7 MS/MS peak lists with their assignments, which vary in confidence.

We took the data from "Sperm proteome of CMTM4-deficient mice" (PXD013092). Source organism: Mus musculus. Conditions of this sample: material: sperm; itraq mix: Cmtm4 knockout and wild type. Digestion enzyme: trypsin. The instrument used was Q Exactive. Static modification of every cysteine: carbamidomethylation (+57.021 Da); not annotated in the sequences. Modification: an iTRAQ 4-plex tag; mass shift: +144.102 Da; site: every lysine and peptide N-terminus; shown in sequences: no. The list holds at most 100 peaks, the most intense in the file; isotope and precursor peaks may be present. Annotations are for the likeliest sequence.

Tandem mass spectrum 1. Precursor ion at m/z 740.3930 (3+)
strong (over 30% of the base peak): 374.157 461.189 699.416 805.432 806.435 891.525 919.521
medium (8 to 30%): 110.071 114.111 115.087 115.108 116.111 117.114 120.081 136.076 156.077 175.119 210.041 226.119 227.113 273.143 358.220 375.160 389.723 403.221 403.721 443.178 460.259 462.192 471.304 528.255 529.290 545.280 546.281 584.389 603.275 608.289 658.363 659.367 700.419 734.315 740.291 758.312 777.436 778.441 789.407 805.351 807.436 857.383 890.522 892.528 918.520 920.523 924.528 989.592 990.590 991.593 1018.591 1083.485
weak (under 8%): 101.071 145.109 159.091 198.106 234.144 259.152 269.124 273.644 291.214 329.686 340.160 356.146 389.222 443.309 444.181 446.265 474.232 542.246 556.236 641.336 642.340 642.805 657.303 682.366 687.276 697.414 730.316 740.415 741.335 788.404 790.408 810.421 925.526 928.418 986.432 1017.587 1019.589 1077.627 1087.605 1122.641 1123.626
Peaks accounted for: {"156.077": "y_1 +H", "227.113": "y_2 +A", "528.255": "y_5 +MAV", "657.303": "y_6 +E", "986.432": "y_11", "1083.485": "y_12 +P", "542.246": "y_12^2", "259.152": "b_1 +N", "358.220": "b_2 +V", "471.304": "b_3 +L", "584.389": "b_4 +L", "699.416": "b_5 +D", "924.528": "b_7 +PQ", "443.309": "a_3", "269.124": "internal-PGGG", "340.160": "internal-PGGGA", "101.071": "immonium Q", "110.071": "immonium H", "145.109": "whole tag", "114.111": "tag reporter", "115.108": "tag reporter", "116.111": "tag reporter", "117.114": "tag reporter", "700.419": "b_5 13C", "925.526": "b_7 13C"}
Best hit: NVLLDPQLVPGGGASEMAVAH (prob. 99%)
Bonds covered: 12 of 20 | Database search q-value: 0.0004 | Species: Mus musculus

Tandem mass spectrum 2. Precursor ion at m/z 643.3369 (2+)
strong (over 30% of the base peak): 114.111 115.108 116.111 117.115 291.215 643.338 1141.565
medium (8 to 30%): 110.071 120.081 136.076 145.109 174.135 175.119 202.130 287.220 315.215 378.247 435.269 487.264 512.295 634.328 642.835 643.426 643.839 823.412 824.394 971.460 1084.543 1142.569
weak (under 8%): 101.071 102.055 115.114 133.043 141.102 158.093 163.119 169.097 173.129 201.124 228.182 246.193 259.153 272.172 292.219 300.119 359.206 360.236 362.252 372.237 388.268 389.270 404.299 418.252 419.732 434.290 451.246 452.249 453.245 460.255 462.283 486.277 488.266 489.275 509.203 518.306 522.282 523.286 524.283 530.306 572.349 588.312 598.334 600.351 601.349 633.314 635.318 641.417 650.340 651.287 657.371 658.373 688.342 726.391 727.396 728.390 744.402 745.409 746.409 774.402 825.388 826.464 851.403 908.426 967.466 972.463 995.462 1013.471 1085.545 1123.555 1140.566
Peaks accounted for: {"291.215": "y_1 +K", "378.247": "y_2 +S", "435.269": "y_3 +G", "598.334": "y_4 +Y", "824.394": "y_6 +D(-h2o)E", "971.460": "y_7 +F", "1084.543": "y_8 +L", "202.130": "b_1 +G", "315.215": "b_2 +L", "462.283": "b_3 +F", "688.342": "b_5 +D(-h2o)E", "851.403": "b_6 +Y", "908.426": "b_7 +G", "995.462": "b_8 +S", "360.236": "y_2-H2O", "174.135": "a_1", "287.220": "a_2", "434.290": "a_3", "823.412": "a_6", "967.466": "a_8", "634.328": "parent-H2O^2", "643.338": "parent^2", "102.055": "immonium E", "120.081": "immonium F", "136.076": "immonium Y", "145.109": "whole tag", "114.111": "tag reporter", "115.108": "tag reporter", "115.114": "tag reporter", "116.111": "tag reporter", "117.115": "tag reporter", "292.219": "y_1 13C", "643.839": "parent^2 13C", "972.463": "y_7 13C", "1085.545": "y_8 13C"}
Best hit: GLFD(-h2o)EYGSK (prob. 65%); alternatively GLFDE(-h2o)YGSK (prob. 25%)
Species: Mus musculus

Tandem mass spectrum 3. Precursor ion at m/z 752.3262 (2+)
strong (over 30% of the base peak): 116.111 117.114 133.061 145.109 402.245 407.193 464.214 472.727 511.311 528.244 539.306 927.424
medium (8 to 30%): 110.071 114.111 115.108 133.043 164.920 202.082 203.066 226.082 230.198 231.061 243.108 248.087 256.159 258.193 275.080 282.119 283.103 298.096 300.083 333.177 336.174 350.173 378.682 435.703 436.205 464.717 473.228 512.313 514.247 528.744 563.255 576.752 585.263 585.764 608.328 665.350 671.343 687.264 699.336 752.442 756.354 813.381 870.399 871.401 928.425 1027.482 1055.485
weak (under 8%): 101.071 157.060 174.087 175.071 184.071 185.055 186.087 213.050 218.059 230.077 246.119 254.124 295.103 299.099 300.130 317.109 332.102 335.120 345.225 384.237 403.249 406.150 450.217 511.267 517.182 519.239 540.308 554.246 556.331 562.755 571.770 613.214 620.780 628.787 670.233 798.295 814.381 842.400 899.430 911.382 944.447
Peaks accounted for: {"133.061": "y_1 +N", "248.087": "y_2 +D", "335.120": "y_3 +S", "258.193": "b_1 +I", "345.225": "b_2 +S", "402.245": "b_3 +G", "539.306": "b_4 +H", "699.336": "b_5 +C", "756.354": "b_6 +G", "813.381": "b_7 +G", "407.193": "b_7^2", "870.399": "b_8 +G", "435.703": "b_8^2", "927.424": "b_9 +G", "464.214": "b_9^2", "1055.485": "b_10 +Q", "528.244": "b_10^2", "585.263": "b_11^2 +N", "628.787": "b_12^2 +S", "230.077": "y_2-H2O", "231.061": "y_2-NH3", "317.109": "y_3-H2O", "384.237": "b_3-H2O", "519.239": "b_10-H2O^2", "576.752": "b_11-NH3^2", "230.198": "a_1", "511.311": "a_4", "671.343": "a_5", "842.400": "a_8", "899.430": "a_9", "1027.482": "a_10", "174.087": "internal-NS-CO", "175.071": "internal-SD-CO", "184.071": "internal-NS-H2O", "185.055": "internal-SD-H2O", "186.087": "internal-GQ", "202.082": "internal-NS", "203.066": "internal-SD", "218.059": "internal-CG", "243.108": "internal-QN", "275.080": "internal-CGG", "282.119": "internal-SGH", "298.096": "internal-HC", "300.130": "internal-GQN", "332.102": "internal-CGGG", "101.071": "immonium Q", "110.071": "immonium H", "133.043": "immonium C(cam)", "145.109": "whole tag", "114.111": "tag reporter", "115.108": "tag reporter", "116.111": "tag reporter", "117.114": "tag reporter", "403.249": "b_3 13C", "436.205": "b_8^2 13C", "464.717": "b_9^2 13C", "512.313": "a_4 13C", "528.744": "b_10^2 13C", "540.308": "b_4 13C", "585.764": "b_11^2 13C", "814.381": "b_7 13C", "871.401": "b_8 13C", "928.425": "b_9 13C"}
Best hit: ISGHCGGGGQNSDN (prob. 90%)
Bonds covered: 13 of 13 | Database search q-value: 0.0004 | Species: Mus musculus

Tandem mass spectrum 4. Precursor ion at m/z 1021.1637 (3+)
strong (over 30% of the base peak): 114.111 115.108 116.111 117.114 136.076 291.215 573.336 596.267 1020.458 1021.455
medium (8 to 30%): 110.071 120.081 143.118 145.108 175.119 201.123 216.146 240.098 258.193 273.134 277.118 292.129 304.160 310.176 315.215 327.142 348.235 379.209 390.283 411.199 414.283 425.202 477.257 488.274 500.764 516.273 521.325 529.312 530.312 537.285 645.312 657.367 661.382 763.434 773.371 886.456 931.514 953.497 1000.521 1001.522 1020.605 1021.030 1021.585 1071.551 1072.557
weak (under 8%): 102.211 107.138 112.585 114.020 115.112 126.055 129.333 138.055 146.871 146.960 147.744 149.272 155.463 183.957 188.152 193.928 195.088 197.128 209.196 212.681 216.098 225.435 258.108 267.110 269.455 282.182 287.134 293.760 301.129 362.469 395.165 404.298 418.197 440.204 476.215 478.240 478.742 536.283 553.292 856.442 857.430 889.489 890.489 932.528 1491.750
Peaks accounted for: {"291.215": "y_1 +K", "390.283": "y_2 +V", "521.325": "y_3 +M", "216.146": "b_1 +A", "379.209": "b_2 +Y", "516.273": "b_3 +H", "645.312": "b_4 +E", "773.371": "b_5 +Q", "886.456": "b_6 +L", "1072.557": "b_8 +SV", "478.240": "b_7-H2O^2", "188.152": "a_1", "488.274": "a_3", "395.165": "internal-HEQ", "110.071": "immonium H", "120.081": "immonium F", "136.076": "immonium Y", "145.108": "whole tag", "114.111": "tag reporter", "115.108": "tag reporter", "115.112": "tag reporter", "116.111": "tag reporter", "117.114": "tag reporter", "478.742": "b_7-H2O^2 13C"}
Best hit: AYHEQLSVAEITSSCFEP(ox)NSQMVK with an M+2 precursor (prob. 70%); alternatively AYHEQLSVAEITSSCFEPNSQM(ox)VK with an M+2 precursor (prob. 10%)

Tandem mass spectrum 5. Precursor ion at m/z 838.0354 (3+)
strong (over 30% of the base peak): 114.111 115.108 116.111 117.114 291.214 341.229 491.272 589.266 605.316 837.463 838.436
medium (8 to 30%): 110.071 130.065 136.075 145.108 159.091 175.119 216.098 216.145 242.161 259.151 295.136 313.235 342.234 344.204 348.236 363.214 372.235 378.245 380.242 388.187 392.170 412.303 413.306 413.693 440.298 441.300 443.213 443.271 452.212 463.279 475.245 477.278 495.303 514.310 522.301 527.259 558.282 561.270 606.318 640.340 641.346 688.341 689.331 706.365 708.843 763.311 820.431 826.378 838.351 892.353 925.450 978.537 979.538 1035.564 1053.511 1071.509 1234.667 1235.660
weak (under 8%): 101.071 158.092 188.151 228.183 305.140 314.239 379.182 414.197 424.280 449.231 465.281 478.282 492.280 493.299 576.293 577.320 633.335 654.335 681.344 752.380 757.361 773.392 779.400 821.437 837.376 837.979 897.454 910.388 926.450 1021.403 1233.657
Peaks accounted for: {"175.119": "y_1 +R", "392.170": "y_3 +CG", "763.311": "y_7", "892.353": "y_8 +E", "1021.403": "y_9 +E", "305.140": "b_1 +C", "452.212": "b_2 +F", "589.266": "b_3 +H", "295.136": "b_3^2", "688.341": "b_4 +V", "388.187": "b_5^2 +S", "158.092": "y_1-NH3", "757.361": "b_5-H2O", "379.182": "b_5-H2O^2", "443.213": "b_6-H2O^2", "1071.509": "b_8-H2O", "561.270": "a_3", "101.071": "immonium Q", "110.071": "immonium H", "159.091": "immonium W", "145.108": "whole tag", "114.111": "tag reporter", "115.108": "tag reporter", "116.111": "tag reporter", "117.114": "tag reporter"}
Best hit: CFHVSQVSNTWEEGQADCGR with an M+1 precursor (prob. 98%)
Bonds covered: 10 of 19 | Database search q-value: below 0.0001

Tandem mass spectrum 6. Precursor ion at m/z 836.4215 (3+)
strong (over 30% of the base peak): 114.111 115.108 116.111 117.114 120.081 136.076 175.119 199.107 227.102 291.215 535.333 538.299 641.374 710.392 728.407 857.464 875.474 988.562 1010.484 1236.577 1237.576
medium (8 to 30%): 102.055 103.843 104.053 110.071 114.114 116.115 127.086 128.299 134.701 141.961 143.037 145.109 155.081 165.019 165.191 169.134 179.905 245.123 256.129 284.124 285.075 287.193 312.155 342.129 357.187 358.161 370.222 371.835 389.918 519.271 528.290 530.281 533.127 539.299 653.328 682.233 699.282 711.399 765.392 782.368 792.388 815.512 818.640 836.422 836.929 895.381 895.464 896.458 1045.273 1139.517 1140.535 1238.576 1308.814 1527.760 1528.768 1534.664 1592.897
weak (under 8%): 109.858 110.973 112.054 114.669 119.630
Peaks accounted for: {"175.119": "y_1 +R", "538.299": "y_4 +LYS", "653.328": "y_5 +D", "782.368": "y_6 +E", "1010.484": "y_8 +DL", "1139.517": "y_9 +E", "1236.577": "y_10 +P", "370.222": "b_2 +PQ", "528.290": "b_4 +TG", "641.374": "b_5 +L", "728.407": "b_6 +S", "875.474": "b_7 +F", "988.562": "b_8 +L", "245.123": "y_2-NH3", "710.392": "b_6-H2O", "857.464": "b_7-H2O", "836.422": "parent^3", "127.086": "internal-GP-CO", "155.081": "internal-GP", "199.107": "internal-PE-CO", "227.102": "internal-PE", "284.124": "internal-GPE", "342.129": "internal-PED", "358.161": "internal-EDL", "699.282": "internal-PEDLED", "102.055": "immonium E", "120.081": "immonium F", "136.076": "immonium Y", "145.109": "whole tag", "114.111": "tag reporter", "114.114": "tag reporter", "115.108": "tag reporter", "116.111": "tag reporter", "116.115": "tag reporter", "117.114": "tag reporter", "539.299": "y_4 13C", "711.399": "b_6-H2O 13C", "1237.576": "y_10 13C", "1238.576": "y_10 13C2"}
Best hit: PQTGLSFLGPEPEDLEDLYSR (prob. 99%)
Bonds covered: 13 of 20 | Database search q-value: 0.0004 | Species: Mus musculus

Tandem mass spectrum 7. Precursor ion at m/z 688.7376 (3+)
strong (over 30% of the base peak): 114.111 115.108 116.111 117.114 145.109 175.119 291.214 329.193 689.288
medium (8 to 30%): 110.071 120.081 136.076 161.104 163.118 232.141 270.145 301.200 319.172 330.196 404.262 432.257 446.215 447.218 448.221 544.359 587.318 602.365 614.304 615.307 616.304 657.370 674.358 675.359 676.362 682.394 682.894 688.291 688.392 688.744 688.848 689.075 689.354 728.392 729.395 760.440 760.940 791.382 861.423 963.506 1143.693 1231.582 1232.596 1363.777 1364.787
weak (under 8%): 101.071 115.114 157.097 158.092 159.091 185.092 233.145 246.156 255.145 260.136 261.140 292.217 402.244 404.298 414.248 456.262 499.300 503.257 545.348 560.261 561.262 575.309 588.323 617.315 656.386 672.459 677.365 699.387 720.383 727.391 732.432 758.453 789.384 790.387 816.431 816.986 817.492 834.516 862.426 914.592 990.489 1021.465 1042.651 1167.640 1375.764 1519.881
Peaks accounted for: {"291.214": "y_1 +K", "544.359": "y_4 +PGV", "914.592": "y_7 +TLR", "1042.651": "y_8 +Q", "1143.693": "y_9 +T", "1363.777": "y_11 +GY", "682.394": "y_11^2", "1519.881": "y_13 +GV", "760.440": "y_13^2", "816.986": "y_14^2 +I", "232.141": "b_1 +S", "319.172": "b_2 +S", "432.257": "b_3 +L", "545.348": "b_4 +I", "602.365": "b_5 +G", "758.453": "b_7 +VG", "414.248": "b_3-H2O", "404.262": "a_3", "688.744": "parent^3", "499.300": "internal-QTLR", "101.071": "immonium Q", "136.076": "immonium Y", "145.109": "whole tag", "114.111": "tag reporter", "115.108": "tag reporter", "115.114": "tag reporter", "116.111": "tag reporter", "117.114": "tag reporter", "292.217": "y_1 13C", "682.894": "y_11^2 13C", "689.075": "parent^3 13C", "760.940": "y_13^2 13C", "817.492": "y_14^2 13C", "1364.787": "y_11 13C"}
Best hit: SSLIGVGYTQTLRPGVK (prob. 99%)
Bonds covered: 12 of 16 | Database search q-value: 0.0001 | Species: Mus musculus